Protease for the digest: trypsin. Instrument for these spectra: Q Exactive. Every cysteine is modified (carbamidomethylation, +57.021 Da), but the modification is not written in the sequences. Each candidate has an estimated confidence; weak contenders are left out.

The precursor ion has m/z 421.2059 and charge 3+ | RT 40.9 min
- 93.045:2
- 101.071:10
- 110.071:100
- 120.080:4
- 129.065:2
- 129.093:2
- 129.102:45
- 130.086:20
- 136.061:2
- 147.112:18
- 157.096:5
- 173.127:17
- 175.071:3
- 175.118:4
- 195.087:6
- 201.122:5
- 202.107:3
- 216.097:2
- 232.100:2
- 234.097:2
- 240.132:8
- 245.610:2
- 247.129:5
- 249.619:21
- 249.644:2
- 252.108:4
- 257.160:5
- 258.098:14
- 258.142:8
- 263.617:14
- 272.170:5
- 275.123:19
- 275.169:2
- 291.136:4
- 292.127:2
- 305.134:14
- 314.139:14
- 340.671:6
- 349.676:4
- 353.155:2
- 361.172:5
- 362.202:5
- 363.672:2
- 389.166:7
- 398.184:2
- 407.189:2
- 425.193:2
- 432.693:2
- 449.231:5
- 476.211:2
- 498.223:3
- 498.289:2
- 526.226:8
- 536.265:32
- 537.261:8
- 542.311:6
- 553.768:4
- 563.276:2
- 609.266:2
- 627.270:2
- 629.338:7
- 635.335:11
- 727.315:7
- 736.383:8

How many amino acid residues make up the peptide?
12 amino acid residues.

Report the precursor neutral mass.
It is 1260.596 Da, since (m/z − 1.00728) × 3 gives that value.

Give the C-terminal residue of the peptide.
K = lysine.

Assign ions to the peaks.
110.071 immonium H; 129.102 y1-18; 536.265 y5; 130.086 y1-17; 275.123 b2; 147.112 y1; 173.127 int TV-28; 305.134 b6-18^2+; 314.139 b6^2+; 263.617 b5^2+; 635.335 y6; 101.071 immonium Q; 258.142 y2-17; 526.226 b5; 736.383 y7; 389.166 b4; 195.087 b4^2+; 201.122 int TV; 361.172 a4; 247.129 a2; 449.231 y4; 362.202 y3; 257.160 y2-18; 553.768 y11-18^2+; 252.108 int HGG; 175.071 int SS; 609.266 b6-18; 353.155 int GGHT; 216.097 int SQ; 407.189 b8^2+; 398.184 b8-18^2+; 275.169 y2; 627.270 b6; 363.672 b7^2+

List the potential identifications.
  HHGGHTVSSSQK (prob. 0.99)